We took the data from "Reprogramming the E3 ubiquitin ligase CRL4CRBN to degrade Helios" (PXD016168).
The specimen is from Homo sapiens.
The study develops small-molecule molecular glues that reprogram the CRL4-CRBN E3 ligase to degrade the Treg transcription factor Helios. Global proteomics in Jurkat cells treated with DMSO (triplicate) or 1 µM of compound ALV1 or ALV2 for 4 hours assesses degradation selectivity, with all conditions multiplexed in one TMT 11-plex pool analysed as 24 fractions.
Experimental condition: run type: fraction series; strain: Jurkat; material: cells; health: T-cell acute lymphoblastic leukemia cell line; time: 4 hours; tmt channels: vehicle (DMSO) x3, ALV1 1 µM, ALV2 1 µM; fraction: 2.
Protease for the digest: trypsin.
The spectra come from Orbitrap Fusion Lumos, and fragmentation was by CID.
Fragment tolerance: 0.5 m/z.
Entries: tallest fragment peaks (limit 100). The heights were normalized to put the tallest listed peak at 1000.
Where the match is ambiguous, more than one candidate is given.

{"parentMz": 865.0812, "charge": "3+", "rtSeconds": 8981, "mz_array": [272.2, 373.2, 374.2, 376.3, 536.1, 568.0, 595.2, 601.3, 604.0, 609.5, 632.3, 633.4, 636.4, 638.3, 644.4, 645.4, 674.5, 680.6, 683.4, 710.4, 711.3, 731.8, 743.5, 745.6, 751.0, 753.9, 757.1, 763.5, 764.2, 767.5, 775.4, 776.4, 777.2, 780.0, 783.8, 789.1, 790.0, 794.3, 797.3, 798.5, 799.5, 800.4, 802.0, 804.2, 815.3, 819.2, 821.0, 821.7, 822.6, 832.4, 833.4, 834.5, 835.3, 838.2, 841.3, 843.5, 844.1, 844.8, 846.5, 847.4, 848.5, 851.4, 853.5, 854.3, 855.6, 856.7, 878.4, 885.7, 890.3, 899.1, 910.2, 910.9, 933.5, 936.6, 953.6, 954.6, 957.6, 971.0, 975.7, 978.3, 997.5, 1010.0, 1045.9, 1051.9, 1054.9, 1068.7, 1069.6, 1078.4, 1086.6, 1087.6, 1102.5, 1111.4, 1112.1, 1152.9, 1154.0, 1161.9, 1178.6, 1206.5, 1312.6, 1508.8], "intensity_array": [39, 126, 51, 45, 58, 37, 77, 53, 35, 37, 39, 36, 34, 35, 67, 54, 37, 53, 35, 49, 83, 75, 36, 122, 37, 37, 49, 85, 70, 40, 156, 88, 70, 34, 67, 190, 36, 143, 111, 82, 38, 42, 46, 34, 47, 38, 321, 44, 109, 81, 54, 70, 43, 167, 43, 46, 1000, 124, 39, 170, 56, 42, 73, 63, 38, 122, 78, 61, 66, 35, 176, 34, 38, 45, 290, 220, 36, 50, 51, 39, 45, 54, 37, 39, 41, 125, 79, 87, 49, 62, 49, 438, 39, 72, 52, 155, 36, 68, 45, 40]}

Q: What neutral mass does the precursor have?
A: A neutral mass of 2592.222 Da follows from (m/z − 1.00728) × 3.

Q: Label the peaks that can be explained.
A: 638.3 -> b3+; 644.4 -> y5+; 743.5 -> y6+; 763.5 -> b10++; 775.4 -> b4+; 776.4 -> b4+ 13C; 821.0 -> b11++; 856.7 -> y7+; 910.2 -> y15++; 953.6 -> y8+; 954.6 -> y8+ 13C; 1068.7 -> y9+; 1069.6 -> y9+ 13C; 1312.6 -> y11+

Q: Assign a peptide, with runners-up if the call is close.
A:
  (tmt)-NM(ox)FHPM(ox)DFEDDPLVLNEIR [0.99]

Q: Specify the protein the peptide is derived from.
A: 17S U2 SnRNP complex component HTATSF1 (HTATSF1, O43719), residues 270 to 288.